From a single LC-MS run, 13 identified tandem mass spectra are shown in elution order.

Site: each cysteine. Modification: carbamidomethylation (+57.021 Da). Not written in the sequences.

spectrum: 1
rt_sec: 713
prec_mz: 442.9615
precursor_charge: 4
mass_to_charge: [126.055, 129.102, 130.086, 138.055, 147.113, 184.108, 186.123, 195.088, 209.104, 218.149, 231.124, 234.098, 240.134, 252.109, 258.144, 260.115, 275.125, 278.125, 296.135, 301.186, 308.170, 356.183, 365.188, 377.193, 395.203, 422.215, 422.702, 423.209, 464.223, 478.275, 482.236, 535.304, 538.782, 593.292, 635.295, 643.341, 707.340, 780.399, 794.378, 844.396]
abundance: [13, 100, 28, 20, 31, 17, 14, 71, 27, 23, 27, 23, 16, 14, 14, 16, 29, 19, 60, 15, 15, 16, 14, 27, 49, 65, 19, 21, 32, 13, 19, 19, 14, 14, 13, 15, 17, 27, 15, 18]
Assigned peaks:
m/z 147.11: y1 +K
m/z 218.15: y2 +A
m/z 365.19: y3 +M(ox)
m/z 593.29: y5 +DL
m/z 707.34: y6 +N
m/z 844.40: y7 +H
m/z 422.70: y7 2+
m/z 195.09: b2 +HG
m/z 296.14: b3 +T
m/z 395.20: b4 +V
m/z 482.24: b5 +S
m/z 129.10: y1-H2O
m/z 130.09: y1-NH3
m/z 301.19: y3-CH4SO
m/z 231.12: y4-NH3 2+
m/z 643.34: y6-CH4SO
m/z 780.40: y7-CH4SO
m/z 635.30: y11-H2O 2+
m/z 278.13: b3-H2O
m/z 377.19: b4-H2O
m/z 464.22: b5-H2O
m/z 186.12: int GK
m/z 240.13: int GTV-H2O
m/z 252.11: int HN
m/z 258.14: int GTV
Top candidate: HGTVSEEGKHNDLM(ox)AK [99%]
Cleavages seen: 10 of 15
Stretches of unproven order: H1-G2, E6-K9, D12-L13

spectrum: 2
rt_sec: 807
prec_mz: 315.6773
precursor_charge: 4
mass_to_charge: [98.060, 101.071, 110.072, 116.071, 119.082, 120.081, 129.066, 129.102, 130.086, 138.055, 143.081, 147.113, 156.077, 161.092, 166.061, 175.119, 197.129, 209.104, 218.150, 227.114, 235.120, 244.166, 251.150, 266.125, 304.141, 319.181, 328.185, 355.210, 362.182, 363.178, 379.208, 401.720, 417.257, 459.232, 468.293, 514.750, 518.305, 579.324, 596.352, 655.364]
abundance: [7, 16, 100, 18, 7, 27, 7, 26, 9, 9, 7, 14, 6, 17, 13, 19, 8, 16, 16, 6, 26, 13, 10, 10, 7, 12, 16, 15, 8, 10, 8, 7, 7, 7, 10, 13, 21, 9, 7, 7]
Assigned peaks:
m/z 147.11: y1 +K
m/z 218.15: y2 +A
m/z 355.21: y3 +H
m/z 468.29: y4 +L
m/z 596.35: y5 +Q
m/z 129.10: y1-H2O
m/z 130.09: y1-NH3
m/z 579.32: y5-NH3
m/z 161.09: a2
m/z 363.18: int PHQ
m/z 379.21: int HQI
m/z 101.07: immonium Q
m/z 110.07: immonium H
Top candidate: TSPHQIQLHAK [99%]
Cleavages seen: 5 of 10
From protein: VPS13A_C (MEDL_29096, A0A8S3SEC1)
Stretches of unproven order: T1-I6

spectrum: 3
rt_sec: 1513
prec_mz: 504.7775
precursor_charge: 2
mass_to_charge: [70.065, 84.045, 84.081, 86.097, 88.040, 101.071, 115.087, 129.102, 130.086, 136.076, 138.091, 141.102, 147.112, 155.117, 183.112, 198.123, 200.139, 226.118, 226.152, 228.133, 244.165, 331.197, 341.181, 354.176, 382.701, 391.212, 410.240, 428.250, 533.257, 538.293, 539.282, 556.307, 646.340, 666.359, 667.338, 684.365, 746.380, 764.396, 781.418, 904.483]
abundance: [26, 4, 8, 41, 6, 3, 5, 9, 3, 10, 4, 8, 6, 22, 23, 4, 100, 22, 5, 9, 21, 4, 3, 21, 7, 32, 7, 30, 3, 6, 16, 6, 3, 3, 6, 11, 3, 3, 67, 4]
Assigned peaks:
m/z 147.11: y1 +K
m/z 244.17: y2 +P
m/z 331.20: y3 +S
m/z 428.25: y4 +P
m/z 556.31: y5 +Q
m/z 684.37: y6 +Q
m/z 781.42: y7 +P
m/z 391.21: y7 2+
m/z 228.13: b2 +NL
m/z 129.10: y1-H2O
m/z 130.09: y1-NH3
m/z 226.15: y2-H2O
m/z 410.24: y4-H2O
m/z 538.29: y5-H2O
m/z 539.28: y5-NH3
m/z 666.36: y6-H2O
m/z 667.34: y6-NH3
m/z 764.40: y7-NH3
m/z 382.70: y7-NH3 2+
m/z 200.14: a2
m/z 198.12: int PQ-CO
m/z 226.12: int PQ
m/z 354.18: int PQQ
m/z 70.07: immonium P
m/z 84.05: immonium Q-NH3
m/z 84.08: immonium K-NH3
m/z 86.10: immonium L/I
m/z 101.07: immonium Q
Top candidate: NLPQQPSPK [99%]
Cleavages seen: 7 of 8
From protein: Transmembrane protein 143 (MEDL_32206, A0A8S3SL11)
Stretches of unproven order: N1-L2

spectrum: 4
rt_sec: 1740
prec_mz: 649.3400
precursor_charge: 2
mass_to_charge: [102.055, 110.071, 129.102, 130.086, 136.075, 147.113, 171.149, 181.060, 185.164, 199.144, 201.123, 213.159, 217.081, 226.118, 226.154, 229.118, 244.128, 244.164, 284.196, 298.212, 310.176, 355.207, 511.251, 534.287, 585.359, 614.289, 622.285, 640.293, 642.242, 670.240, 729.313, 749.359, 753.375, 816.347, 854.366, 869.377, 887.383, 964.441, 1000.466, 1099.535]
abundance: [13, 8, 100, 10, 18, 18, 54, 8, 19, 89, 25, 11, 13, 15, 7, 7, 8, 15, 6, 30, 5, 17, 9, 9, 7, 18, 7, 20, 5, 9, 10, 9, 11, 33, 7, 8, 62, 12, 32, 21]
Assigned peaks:
m/z 147.11: y1 +K
m/z 355.21: y3 +HA
m/z 614.29: y6 +GSD
m/z 729.31: y7 +D
m/z 816.35: y8 +S
m/z 887.38: y9 +A
m/z 1000.47: y10 +I
m/z 1099.54: y11 +V
m/z 199.14: b2 +VV
m/z 298.21: b3 +V
m/z 129.10: y1-H2O
m/z 130.09: y1-NH3
m/z 201.12: y2-NH3
m/z 869.38: y9-H2O
m/z 171.15: a2
m/z 185.16: int VI-CO
m/z 213.16: int VI
m/z 284.20: int VIA
m/z 110.07: immonium H
Top candidate: VVVIASDGSDHAK [99%]
Cleavages seen: 8 of 12
From protein: UspA domain-containing protein (MEDL_42557, A0A8S3TL51)
Stretches of unproven order: G8-D10, H11-A12

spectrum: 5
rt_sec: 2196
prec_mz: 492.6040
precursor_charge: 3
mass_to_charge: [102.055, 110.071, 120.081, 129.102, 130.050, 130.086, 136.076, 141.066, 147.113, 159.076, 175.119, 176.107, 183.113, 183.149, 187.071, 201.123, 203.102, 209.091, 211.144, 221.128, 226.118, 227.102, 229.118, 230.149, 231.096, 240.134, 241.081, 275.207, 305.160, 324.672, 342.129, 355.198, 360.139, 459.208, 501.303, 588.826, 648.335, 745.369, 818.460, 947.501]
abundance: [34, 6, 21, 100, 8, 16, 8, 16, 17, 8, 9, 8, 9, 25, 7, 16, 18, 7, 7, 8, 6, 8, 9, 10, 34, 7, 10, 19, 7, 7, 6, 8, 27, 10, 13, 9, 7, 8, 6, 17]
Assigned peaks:
m/z 147.11: y1 +K
m/z 275.21: y2 +K
m/z 818.46: y7
m/z 947.50: y8 +E
m/z 588.83: y10 2+ +TK
m/z 187.07: b2 +AD
m/z 129.10: y1-H2O
m/z 130.09: y1-NH3
m/z 159.08: a2
m/z 102.06: immonium E
Top candidate: ADITKEEAETLKK [99%]
Cleavages seen: 6 of 12
Stretches of unproven order: A1-D2, T4-K5, E7-L11

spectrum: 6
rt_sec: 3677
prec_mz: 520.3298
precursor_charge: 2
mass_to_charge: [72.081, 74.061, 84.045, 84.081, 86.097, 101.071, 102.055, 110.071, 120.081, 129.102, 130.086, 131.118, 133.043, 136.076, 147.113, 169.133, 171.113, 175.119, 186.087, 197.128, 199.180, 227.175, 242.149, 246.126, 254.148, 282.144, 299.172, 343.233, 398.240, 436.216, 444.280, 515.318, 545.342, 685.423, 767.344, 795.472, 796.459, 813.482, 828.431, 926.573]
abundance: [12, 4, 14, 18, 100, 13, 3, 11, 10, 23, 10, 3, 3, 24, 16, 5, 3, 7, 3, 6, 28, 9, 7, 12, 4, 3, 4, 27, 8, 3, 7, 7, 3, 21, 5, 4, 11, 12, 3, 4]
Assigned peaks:
m/z 147.11: y1 +K
m/z 343.23: y3 +PV
m/z 444.28: y4 +T
m/z 515.32: y5 +A
m/z 685.42: y7 +GI
m/z 813.48: y8 +Q
m/z 926.57: y9 +L
m/z 227.18: b2 +IL
m/z 129.10: y1-H2O
m/z 130.09: y1-NH3
m/z 795.47: y8-H2O
m/z 796.46: y8-NH3
m/z 398.24: y8-H2O 2+
m/z 199.18: a2
m/z 169.13: int PV-CO
m/z 171.11: int GI
m/z 186.09: int QG
m/z 197.13: int PV
m/z 242.15: int LQ
m/z 299.17: int LQG
m/z 72.08: immonium V
m/z 74.06: immonium T
m/z 84.05: immonium Q-NH3
m/z 84.08: immonium K-NH3
m/z 86.10: immonium L/I
m/z 101.07: immonium Q
Top candidate: ILQGIATPVK [99%]
Cleavages seen: 7 of 9
From protein: T-complex protein 1 subunit delta (MEDL_32612, A0A8S3SBG8)
Stretches of unproven order: G4-I5, P8-V9

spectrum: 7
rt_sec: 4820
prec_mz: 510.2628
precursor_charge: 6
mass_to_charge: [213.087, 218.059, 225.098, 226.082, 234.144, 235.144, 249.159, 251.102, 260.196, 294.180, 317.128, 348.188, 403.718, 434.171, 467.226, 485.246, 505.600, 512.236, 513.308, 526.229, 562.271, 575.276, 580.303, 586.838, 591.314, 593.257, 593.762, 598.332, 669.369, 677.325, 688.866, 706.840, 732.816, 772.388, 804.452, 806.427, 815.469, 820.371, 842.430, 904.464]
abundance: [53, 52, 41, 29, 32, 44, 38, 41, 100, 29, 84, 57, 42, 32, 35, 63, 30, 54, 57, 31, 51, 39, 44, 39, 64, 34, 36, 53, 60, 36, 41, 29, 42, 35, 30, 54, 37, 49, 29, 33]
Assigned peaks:
m/z 234.14: y2 +SK
m/z 348.19: y3 +N
m/z 485.25: y4 +H
m/z 598.33: y5 +L
m/z 669.37: y6 +A
m/z 806.43: y7 +H
m/z 403.72: y7 2+
m/z 688.87: y12 2+
m/z 772.39: b13 2+
m/z 580.30: y10-NH3 2+
m/z 226.08: b2-H2O
m/z 562.27: b5-H2O
m/z 526.23: b9-H2O 2+
m/z 467.23: int HSIE
Top candidate: ENAHKPNDYVYLVHSIELQHALHNSK [90%]
Cleavages seen: 8 of 25
Stretches of unproven order: E1-V13, S15-Q19, S25-K26

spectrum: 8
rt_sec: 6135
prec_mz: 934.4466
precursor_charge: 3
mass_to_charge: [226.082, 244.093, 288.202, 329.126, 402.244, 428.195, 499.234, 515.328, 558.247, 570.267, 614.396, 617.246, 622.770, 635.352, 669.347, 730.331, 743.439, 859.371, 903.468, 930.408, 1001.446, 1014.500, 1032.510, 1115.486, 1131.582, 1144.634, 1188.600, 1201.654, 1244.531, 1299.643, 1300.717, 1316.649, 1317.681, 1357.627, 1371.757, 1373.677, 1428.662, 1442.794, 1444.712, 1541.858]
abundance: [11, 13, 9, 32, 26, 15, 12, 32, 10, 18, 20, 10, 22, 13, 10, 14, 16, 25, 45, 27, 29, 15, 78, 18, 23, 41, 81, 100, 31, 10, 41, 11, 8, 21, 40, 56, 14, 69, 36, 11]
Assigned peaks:
m/z 288.20: y2 +LR
m/z 402.24: y3 +N
m/z 515.33: y4 +I
m/z 614.40: y5 +V
m/z 743.44: y6 +E
m/z 903.47: y7 +C
m/z 1032.51: y8 +E
m/z 1131.58: y9 +V
m/z 1188.60: y10 +G
m/z 1316.65: y11 +Q
m/z 1373.68: y12 +G
m/z 1444.71: y13 +A
m/z 617.25: b5
m/z 730.33: b6 +L
m/z 859.37: b7 +E
m/z 930.41: b8 +A
m/z 1001.45: b9 +A
m/z 1115.49: b10 +N
m/z 558.25: b10 2+
m/z 1244.53: b11 +E
m/z 622.77: b11 2+
m/z 1428.66: b13 +LA
m/z 1014.50: y8-H2O
m/z 226.08: int NE-H2O
m/z 244.09: int NE
Top candidate: YVGHCLEAANELAGQGVECEVINLR [99%]
Cleavages seen: 19 of 24
Stretches of unproven order: Y1-C5, L24-R25

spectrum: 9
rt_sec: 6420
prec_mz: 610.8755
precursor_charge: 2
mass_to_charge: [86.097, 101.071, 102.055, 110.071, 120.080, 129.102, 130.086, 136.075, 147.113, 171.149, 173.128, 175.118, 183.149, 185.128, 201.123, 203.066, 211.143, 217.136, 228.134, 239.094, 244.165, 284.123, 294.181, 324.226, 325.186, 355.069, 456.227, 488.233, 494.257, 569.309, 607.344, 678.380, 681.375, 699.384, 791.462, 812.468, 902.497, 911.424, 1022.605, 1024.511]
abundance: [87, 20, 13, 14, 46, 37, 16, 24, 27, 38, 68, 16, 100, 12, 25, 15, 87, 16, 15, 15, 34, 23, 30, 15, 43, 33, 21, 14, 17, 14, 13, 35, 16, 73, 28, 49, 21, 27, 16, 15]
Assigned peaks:
m/z 147.11: y1 +K
m/z 244.17: y2 +P
m/z 699.38: y6
m/z 812.47: y7 +L
m/z 1022.61: y9 +PI
m/z 129.10: y1-H2O
m/z 130.09: y1-NH3
m/z 171.15: a2
m/z 324.23: int PIL
m/z 325.19: int LPN
m/z 456.23: int PNLM
m/z 86.10: immonium L/I
Top candidate: VVPILPNLMPK [99%]
Cleavages seen: 5 of 10
From protein: CD109 (MEDL_2887, A0A8S3PUP2)
Stretches of unproven order: P3-I4, P6-M9
Further peaks fit a co-eluting peptide: DSVQLALAEFK, charge 2, m/z 610.83; its peaks: b2 203.07, y2 294.18, y4 494.26, y5 607.34, y6 678.38, y7 791.46

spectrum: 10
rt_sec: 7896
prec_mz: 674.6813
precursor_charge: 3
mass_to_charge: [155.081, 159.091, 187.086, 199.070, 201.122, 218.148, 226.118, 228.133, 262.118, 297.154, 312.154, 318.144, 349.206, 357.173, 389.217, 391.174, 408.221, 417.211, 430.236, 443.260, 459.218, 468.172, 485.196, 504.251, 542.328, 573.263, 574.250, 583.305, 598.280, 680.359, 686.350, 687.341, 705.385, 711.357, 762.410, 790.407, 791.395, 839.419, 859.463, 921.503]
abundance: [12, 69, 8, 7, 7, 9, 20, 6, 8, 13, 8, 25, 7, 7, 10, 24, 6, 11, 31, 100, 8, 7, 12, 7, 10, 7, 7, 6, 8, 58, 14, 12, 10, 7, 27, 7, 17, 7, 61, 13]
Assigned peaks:
m/z 349.21: y3 +TTK
m/z 583.31: y5 +SF
m/z 680.36: y6 +P
m/z 921.50: y8 +LQ
m/z 711.36: y13 2+
m/z 391.17: b3 +GFW
m/z 504.25: b4 +I
m/z 790.41: y7-H2O
m/z 791.40: y7-NH3
m/z 187.09: b2-H2O
m/z 357.17: int NEL
m/z 485.20: int PGSNE
m/z 598.28: int PGSNEL
m/z 159.09: immonium W
Top candidate: GFWIPGSNELLQPSFTTK [90%]
Cleavages seen: 7 of 17
From protein: TMEM38 (MEDL_2518, A0A8S3PTQ0)
Stretches of unproven order: G1-W3, G6-L10, L11-Q12, S14-F15, T16-K18
Further peaks fit a co-eluting peptide: ESLFNLEDTLPGYVPQAK, charge 3, m/z 674.35; its peaks: y2 218.15, y4 443.26, y5 542.33, y6 705.39, y7 762.41, y8 859.46

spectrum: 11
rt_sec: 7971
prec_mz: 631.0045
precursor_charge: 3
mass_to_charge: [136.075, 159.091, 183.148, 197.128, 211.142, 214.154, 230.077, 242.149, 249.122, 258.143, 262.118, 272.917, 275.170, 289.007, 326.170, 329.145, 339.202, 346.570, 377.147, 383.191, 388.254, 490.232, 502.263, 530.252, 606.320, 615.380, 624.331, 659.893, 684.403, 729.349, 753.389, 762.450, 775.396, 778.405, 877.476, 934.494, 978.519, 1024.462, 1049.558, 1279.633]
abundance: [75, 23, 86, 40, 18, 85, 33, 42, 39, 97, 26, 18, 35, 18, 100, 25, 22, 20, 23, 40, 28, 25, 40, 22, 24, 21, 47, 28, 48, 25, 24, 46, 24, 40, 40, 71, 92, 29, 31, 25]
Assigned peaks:
m/z 275.17: y2 +QK
m/z 388.25: y3 +I
m/z 615.38: y5 +NL
m/z 762.45: y6 +F
m/z 877.48: y7 +D
m/z 978.52: y8 +T
m/z 1049.56: y9 +A
m/z 242.15: b2 +QL
m/z 339.20: b3 +P
m/z 624.33: b6 +IDG
m/z 258.14: y2-NH3
m/z 606.32: b6-H2O
m/z 753.39: b7-H2O
m/z 214.15: a2
m/z 326.17: int PID
m/z 377.15: int DFN
m/z 383.19: int PIDG
m/z 490.23: int DFNL
Top candidate: QLPIDGFAATDFNLIQK [99%]
Cleavages seen: 10 of 16
From protein: CYP3A (MEDL_63095, A0A8S3V4T9)
Stretches of unproven order: Q1-L2, I4-G6, F7-A8, N13-L14, Q16-K17

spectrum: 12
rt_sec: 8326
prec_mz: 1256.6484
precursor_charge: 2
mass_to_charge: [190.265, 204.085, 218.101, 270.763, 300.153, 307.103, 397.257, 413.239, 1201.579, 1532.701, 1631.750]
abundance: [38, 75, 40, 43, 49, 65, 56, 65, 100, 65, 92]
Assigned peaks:
m/z 397.26: y3 +HIK
m/z 1201.58: y10
m/z 1532.70: y13 +AEM
m/z 1631.75: y14 +V
m/z 300.15: b3 +DIA
m/z 413.24: b4 +L
Top candidate: DIALLQQVVAEMPQEEASYHIK [90%]
Cleavages seen: 6 of 21
Stretches of unproven order: D1-A3, L5-V8, A10-M12, P13-Y19, H20-K22

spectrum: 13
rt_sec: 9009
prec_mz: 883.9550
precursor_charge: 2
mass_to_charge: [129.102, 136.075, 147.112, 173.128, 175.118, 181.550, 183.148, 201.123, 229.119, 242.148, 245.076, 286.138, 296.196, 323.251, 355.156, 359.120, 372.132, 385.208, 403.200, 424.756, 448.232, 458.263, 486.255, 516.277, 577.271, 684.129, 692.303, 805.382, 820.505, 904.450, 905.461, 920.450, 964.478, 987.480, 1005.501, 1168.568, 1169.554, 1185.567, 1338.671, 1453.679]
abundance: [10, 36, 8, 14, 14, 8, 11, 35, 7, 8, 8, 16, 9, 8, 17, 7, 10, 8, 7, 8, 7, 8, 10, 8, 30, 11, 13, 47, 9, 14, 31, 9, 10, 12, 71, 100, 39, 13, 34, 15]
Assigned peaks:
m/z 175.12: y1 +R
m/z 448.23: y3 +LC
m/z 577.27: y4 +E
m/z 692.30: y5 +D
m/z 805.38: y6 +L
m/z 904.45: y7 +V
m/z 1005.50: y8 +T
m/z 1168.57: y9 +Y
m/z 1338.67: y11 +GL
m/z 1453.68: y12 +D
m/z 201.12: b2 +LS
m/z 486.26: b5 +LDG
m/z 987.48: y8-H2O
m/z 296.20: b3-H2O
m/z 173.13: a2
m/z 458.26: a5
m/z 229.12: int LD
m/z 245.08: int DE
m/z 286.14: int LDG
m/z 136.08: immonium Y
Top candidate: LSLDGLYTVLDELCR [99%]
Cleavages seen: 12 of 14
From protein: Vacuolar protein-sorting-associated protein 25 (MEDL_2277, A0A8S3PU87)
Stretches of unproven order: L1-S2, L13-C14

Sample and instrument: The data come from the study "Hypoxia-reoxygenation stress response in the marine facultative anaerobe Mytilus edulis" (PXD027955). The biological material was derived from Mytilus edulis. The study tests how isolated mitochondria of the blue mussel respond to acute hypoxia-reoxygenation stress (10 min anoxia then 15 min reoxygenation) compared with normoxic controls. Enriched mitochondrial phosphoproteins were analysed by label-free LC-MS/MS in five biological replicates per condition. Conditions of this sample: material: digestive gland mitochondria; extract: phosphoprotein enrichment; treatment: hypoxia-reoxygenation (10 min anoxia, 15 min reoxygenation). Digestion: trypsin. Recorded on Q Exactive.